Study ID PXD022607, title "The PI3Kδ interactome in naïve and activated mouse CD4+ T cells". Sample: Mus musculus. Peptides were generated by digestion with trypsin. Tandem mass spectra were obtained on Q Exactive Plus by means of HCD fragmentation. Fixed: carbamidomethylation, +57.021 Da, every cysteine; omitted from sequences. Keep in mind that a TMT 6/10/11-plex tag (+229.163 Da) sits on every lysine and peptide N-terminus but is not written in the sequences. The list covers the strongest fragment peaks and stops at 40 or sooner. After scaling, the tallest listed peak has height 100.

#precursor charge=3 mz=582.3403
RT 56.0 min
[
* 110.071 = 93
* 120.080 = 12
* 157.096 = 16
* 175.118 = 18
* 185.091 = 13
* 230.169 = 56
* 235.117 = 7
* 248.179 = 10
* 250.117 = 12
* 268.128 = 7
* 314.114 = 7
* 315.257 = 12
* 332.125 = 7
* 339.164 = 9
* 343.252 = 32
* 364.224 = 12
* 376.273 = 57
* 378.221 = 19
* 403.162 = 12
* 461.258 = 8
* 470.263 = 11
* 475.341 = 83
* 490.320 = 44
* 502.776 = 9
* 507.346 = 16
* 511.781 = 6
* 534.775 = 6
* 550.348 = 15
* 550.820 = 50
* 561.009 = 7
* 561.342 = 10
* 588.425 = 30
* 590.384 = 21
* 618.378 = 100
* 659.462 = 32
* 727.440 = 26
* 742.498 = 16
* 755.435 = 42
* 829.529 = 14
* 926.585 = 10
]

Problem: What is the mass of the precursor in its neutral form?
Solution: 1743.999 Da. Working: subtract the proton mass 1.00728 from the m/z, then multiply by 3.

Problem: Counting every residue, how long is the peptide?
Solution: The peptide is 11 residues long.

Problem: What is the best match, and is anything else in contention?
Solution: LFQHPSM(ox)AIVK
P(correct): 0.99

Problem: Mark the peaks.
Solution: immonium H (110.071), immonium F (120.080), int PS-CO (157.096), int PS (185.091), intact tag (230.169), int HP (235.117), int PSM(ox)-H2O (314.114), a1 (315.257), int PSM(ox) (332.125), b1 (343.252), y1 (376.273), b4 2+ (378.221), int PSM(ox)A (403.162), b6-H2O 2+ (461.258), b6 2+ (470.263), y2 (475.341), b2 (490.320), b7-H2O 2+ (534.775), precursor-CH4SO 3+ (561.009), precursor-CH4SO 3+ M+1 (561.342), y3 (588.425), a3 (590.384), b3 (618.378), y4 (659.462), a4 (727.440), y5-CH4SO (742.498), b4 (755.435), y6-CH4SO (829.529), y7-CH4SO (926.585)

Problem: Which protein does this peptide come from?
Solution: DnaJ heat shock protein family (Hsp40) member C13 (Dnajc13, D4AFX7), residues 569 to 579.